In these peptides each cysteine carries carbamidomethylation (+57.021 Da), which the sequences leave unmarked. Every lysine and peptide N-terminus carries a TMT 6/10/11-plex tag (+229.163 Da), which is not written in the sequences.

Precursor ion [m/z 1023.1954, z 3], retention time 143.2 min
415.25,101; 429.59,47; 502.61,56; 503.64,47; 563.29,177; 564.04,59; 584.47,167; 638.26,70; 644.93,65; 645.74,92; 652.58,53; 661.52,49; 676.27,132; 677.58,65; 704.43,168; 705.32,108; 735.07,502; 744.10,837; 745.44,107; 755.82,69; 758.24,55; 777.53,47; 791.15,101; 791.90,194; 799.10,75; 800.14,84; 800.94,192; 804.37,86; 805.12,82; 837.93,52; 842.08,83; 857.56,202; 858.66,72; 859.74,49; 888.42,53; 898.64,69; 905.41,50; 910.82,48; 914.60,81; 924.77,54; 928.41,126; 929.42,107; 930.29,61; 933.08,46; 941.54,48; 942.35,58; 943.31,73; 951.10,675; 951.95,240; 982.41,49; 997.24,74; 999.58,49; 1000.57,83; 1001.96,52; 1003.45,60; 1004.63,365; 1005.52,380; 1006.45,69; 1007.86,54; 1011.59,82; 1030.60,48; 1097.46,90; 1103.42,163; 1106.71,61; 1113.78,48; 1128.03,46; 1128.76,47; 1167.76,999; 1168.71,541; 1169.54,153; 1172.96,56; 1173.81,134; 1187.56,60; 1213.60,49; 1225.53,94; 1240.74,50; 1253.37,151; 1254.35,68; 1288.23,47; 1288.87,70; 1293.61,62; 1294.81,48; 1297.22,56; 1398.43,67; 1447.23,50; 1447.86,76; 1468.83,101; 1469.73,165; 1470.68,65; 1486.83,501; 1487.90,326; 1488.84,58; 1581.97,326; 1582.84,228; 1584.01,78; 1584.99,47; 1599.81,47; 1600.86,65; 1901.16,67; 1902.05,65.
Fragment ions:
563.29: y5
676.27: y6 +L
804.37: y7 +Q
1103.42: y11
1288.87: y13 +GQ
644.93: y13(2+)
1486.83: y15 +PT
744.10: y15(2+)
1599.81: y16 +L
1901.16: y19 +PGF
951.10: y19(2+)
857.56: b7
1004.63: b8 +F
1167.76: b9 +Y
584.47: b9(2+)
1468.83: b12 +PGF
1581.97: b13 +L
1011.59: b18(2+)
1253.37: b23(2+)
914.60: y9-18
1213.60: y12-18
1469.73: y15-17
735.07: b12(2+) or y15-18(2+)
1097.46: b20(2+) or y21-18(2+)
858.66: b7 iso1
1168.71: b9 iso1
1470.68: y15-17 iso1
1487.90: y15 iso1
1582.84: b13 iso1
1902.05: y19 iso1
Best hit: ATGGEVLFYPGFLPTGQGNGAQLSSDVR (90%)
Modifications: only the fixed ones | Elemental formula: C134[13C]4H212N35[15N]O43 | Share of listed intensity explained: 57% | Bonds covered: 11 of 27 | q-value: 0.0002 | From protein: Uncharacterized protein (PAPYR_5637, A0ABQ8UMV8) | Organism: Paratrimastix pyriformis | Observed mass: 3066.564 Da | Residues the ladder does not order: A1-L7, P10-F12, P14-T15, G16-Q17, N19-A21, S24-R28

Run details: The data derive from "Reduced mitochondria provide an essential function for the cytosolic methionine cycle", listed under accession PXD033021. Derived from Paratrimastix pyriformis. The digest was prepared with trypsin. Precursors were fragmented using CID; instrument: Orbitrap Fusion. Expect fragment mass errors of up to 0.5 m/z.